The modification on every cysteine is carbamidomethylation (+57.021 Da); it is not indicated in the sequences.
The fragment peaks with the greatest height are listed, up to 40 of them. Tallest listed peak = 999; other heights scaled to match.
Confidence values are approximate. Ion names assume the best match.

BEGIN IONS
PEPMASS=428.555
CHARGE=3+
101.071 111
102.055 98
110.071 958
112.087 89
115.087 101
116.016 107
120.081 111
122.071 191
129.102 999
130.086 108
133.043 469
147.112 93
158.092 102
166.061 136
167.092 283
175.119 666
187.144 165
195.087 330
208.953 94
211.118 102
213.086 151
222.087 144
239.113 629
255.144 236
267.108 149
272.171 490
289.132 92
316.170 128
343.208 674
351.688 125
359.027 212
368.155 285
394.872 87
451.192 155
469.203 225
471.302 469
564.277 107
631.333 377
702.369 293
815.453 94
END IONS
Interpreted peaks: 175.119: y1 +R | 272.171: y2 +P | 343.208: y3 +A | 471.302: y4 +K | 631.333: y5 +C | 316.170: y5^2+ | 702.369: y6 +A | 351.688: y6^2+ | 815.453: y7 +L | 394.872: y10^3+ +HET | 239.113: b2 +TH | 368.155: b3 +E | 469.203: b4 +T | 158.092: y1-NH3 | 255.144: y2-NH3 | 451.192: b4-H2O | 564.277: b5-H2O | 211.118: a2 | 267.108: HE internal | 289.132: CK internal | 102.055: immonium E | 110.071: immonium H | 112.087: immonium R-NH3 | 133.043: immonium C(cam)
ID: THETLACKAPR - high, 99%
Elemental formula: C53H90N18O17S
Calculated mass: 1282.6452 Da
Matched intensity: 68%
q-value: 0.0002
Source protein: Alpha-1B-glycoprotein (A1bg, Q9EPH1)
Residues: 239-249
Organism: Rattus norvegicus

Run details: Material from Rattus norvegicus was analysed. The sample: method: nanoLC-MS/MS, data-dependent acquisition, label-free. The enzyme used for digestion was trypsin.